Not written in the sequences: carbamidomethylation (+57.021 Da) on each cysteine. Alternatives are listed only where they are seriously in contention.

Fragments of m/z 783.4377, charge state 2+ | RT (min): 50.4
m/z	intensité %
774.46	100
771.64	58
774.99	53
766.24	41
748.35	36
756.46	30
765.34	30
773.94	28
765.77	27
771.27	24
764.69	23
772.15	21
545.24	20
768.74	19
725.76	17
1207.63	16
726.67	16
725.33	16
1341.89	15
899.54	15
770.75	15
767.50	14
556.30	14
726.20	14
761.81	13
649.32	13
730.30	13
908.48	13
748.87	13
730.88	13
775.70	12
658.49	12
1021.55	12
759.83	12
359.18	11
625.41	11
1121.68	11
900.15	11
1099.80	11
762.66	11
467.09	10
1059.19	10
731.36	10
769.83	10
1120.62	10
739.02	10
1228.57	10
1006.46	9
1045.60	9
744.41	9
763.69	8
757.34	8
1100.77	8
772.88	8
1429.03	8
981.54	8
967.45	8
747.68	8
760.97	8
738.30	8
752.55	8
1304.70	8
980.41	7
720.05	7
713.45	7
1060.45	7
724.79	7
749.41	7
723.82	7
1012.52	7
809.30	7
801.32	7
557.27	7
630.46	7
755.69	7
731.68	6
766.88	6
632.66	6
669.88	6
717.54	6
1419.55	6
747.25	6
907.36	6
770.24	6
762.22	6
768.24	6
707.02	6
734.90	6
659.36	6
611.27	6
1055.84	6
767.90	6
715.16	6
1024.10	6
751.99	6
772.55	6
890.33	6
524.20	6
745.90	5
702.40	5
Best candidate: HSLESLQLISVSPR [very high, 99%]
Formula: C68H116N20O22; Theoretical neutral mass: 1564.8573 Da; Mass error: +2.3 ppm; Explained intensity: 27%; Order not fixed by the main ion series: S10-V11, S12-R14
Peak identities: 359.18 -> y3; 467.09 -> b4; 545.24 -> y5; 649.32 -> b6-H2O; 658.49 -> y6; 659.36 -> y6 isotope; 771.64 -> y7; 774.46 -> p-H2O 2+; 890.33 -> b8-H2O; 899.54 -> y8; 908.48 -> b8; 1012.52 -> y9; 1021.55 -> b9; 1099.80 -> y10; 1100.77 -> y10 isotope; 1207.63 -> b11; 1228.57 -> y11; 1341.89 -> y12; 1429.03 -> y13

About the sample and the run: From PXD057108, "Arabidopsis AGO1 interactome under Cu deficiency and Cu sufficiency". Biological source: Arabidopsis thaliana. Experimental condition: strain: Col-0; material: seedlings; time: 12 days growth; extract: Strep-Tactin affinity purification of TST-AGO1 complexes. Proteins were digested with trypsin. The instrument was Orbitrap Fusion, and the fragmentation method was CID. Fragment tolerance: 0.5 m/z.